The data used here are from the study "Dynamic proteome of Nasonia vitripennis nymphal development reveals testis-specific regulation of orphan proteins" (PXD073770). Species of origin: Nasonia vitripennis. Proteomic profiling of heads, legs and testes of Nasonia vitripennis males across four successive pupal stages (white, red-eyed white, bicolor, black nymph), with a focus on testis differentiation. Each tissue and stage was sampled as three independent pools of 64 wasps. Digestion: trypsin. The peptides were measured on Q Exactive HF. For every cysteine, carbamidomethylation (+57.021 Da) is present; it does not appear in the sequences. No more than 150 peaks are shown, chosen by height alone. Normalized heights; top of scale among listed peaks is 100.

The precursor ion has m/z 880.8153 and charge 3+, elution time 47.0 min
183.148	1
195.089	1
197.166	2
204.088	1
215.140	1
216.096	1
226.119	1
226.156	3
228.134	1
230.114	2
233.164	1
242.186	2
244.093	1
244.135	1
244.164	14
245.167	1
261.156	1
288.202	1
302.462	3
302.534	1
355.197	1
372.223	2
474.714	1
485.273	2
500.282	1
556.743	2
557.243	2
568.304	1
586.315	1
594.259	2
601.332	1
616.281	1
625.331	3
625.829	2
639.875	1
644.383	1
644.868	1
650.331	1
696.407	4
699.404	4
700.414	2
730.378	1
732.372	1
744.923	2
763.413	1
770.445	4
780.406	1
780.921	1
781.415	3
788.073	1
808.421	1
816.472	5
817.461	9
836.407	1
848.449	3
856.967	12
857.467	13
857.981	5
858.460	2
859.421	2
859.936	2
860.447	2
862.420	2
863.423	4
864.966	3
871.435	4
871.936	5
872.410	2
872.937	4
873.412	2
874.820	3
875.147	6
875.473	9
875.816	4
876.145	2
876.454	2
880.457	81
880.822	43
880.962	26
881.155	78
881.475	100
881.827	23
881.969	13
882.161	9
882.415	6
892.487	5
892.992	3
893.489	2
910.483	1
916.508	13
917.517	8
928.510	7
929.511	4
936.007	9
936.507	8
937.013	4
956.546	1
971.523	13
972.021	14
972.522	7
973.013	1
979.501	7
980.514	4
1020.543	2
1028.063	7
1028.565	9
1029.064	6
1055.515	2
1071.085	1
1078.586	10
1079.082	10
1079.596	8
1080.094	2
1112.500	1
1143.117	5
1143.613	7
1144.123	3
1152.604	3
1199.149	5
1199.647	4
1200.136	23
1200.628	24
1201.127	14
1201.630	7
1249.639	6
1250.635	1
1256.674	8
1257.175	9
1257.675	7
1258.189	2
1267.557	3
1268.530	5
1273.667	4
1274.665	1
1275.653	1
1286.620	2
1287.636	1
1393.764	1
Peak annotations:
- 215.140: internal TL
- 216.096: internal NE-CO
- 226.119: internal QP
- 226.156: y2-H2O
- 228.134: internal IN
- 230.114: internal TQ
- 242.186: b2
- 244.093: internal NE
- 244.164: y2
- 245.167: y2 M+1
- 355.197: y3-NH3
- 372.223: y3
- 485.273: b4
- 500.282: y4
- 568.304: b5-H2O
- 586.315: b5
- 601.332: y5
- 625.331: y11++
- 625.829: y11++ M+1
- 696.407: b13++
- 699.404: b6
- 700.414: b6 M+1
- 730.378: y6
- 744.923: b14++
- 770.445: b7
- 848.449: y15-NH3++
- 856.967: y15++
- 857.467: y15++ M+1
- 859.421: y7
- 874.820: parent-H2O+++
- 875.147: parent-NH3+++
- 880.822: parent+++
- 881.155: parent+++ M+1
- 892.487: y16++
- 892.992: y16++ M+1
- 893.489: y16++ M+2
- 910.483: b9-H2O
- 928.510: b9
- 929.511: b9 M+1
- 936.007: y17++
- 936.507: y17++ M+1
- 937.013: y17++ M+2
- 971.523: y18++
- 972.021: y18++ M+1
- 972.522: y18++ M+2
- 1020.543: b19++
- 1028.063: y19++
- 1028.565: y19++ M+1
- 1029.064: y19++ M+2
- 1071.085: b20++
- 1078.586: y20++
- 1079.082: y20++ M+1
- 1143.117: y21++
- 1143.613: y21++ M+1
- 1144.123: y21++ M+2
- 1152.604: y10
- 1199.149: b22++
- 1199.647: b22++ M+1
- 1200.136: y22++
- 1200.628: y22++ M+1
- 1201.127: y22++ M+2
- 1201.630: y22++ M+3
- 1249.639: y11
- 1250.635: y11 M+1
- 1256.674: y23++
- 1257.175: y23++ M+1
- 1257.675: y23++ M+2
Best candidate: KINETLASAPPRLPPPVEETQQPK
Certainty: 99%
Also possible: none in contention
Chemical formula: C117H194N32O37 | Calculated monoisotopic mass: 2639.4283 Da | Error: -1.6 ppm | Bond coverage: 17 of 23 | Order not shown by the fragments: P10-L13, P15-V17, P23-K24